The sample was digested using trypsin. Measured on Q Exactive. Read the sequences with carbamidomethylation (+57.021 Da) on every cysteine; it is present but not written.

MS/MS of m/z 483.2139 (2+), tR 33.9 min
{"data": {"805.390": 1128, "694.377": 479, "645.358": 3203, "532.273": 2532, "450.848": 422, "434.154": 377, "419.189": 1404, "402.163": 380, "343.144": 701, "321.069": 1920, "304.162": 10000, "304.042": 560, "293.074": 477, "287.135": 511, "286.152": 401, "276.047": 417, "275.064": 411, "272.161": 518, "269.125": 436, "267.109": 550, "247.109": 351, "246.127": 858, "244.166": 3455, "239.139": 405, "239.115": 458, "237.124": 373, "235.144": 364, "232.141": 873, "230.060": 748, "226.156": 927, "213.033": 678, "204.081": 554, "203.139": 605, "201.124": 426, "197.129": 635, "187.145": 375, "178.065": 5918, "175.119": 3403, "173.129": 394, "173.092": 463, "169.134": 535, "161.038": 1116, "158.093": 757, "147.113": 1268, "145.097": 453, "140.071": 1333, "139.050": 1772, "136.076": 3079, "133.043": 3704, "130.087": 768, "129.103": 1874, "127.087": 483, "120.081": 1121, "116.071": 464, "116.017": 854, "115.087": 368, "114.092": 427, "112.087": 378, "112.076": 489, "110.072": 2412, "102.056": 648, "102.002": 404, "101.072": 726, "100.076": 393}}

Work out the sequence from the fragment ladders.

Neutral precursor mass: 964.413 Da, from m/z 483.2139 at charge 2+.

For the y series, read from the C-terminus and start from water plus a proton (19.018):
y1 175.119: +156.101 = R
y2 304.162: +129.043 = E
y3 419.189: +115.027 = D
y4 532.273: +113.084 = L/I
y5 645.358: +113.085 = L/I
y6 805.390: +160.032 = C(+57.02)
Difference between MH+ and the last y ion: 160.03 = C(+57.02)

b ladder, read from the N-terminal end, beginning with a proton (1.007):
b2 321.069: +320.062 = tentatively C(+57.02) + C(+57.02)
b3 434.154: +113.085 = L/I

So the match is CCILDER, and its mass works out to 964.411 Da. Note that the steps do not separate L from I.

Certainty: confident, 99%
Fragment assignments: y(1) = 175.119 | y(2) = 304.162 | y(3) = 419.189 | y(4) = 532.273 | y(5) = 645.358 | y(6) = 805.390 | b(2) = 321.069 | b(3) = 434.154 | y(1)-NH3 = 158.093 | y(2)-H2O = 286.152 | y(2)-NH3 = 287.135 | y(3)-NH3 = 402.163 | a(1) = 133.043 | a(2) = 293.074 | imm. E = 102.056 | imm. R-NH3 = 112.087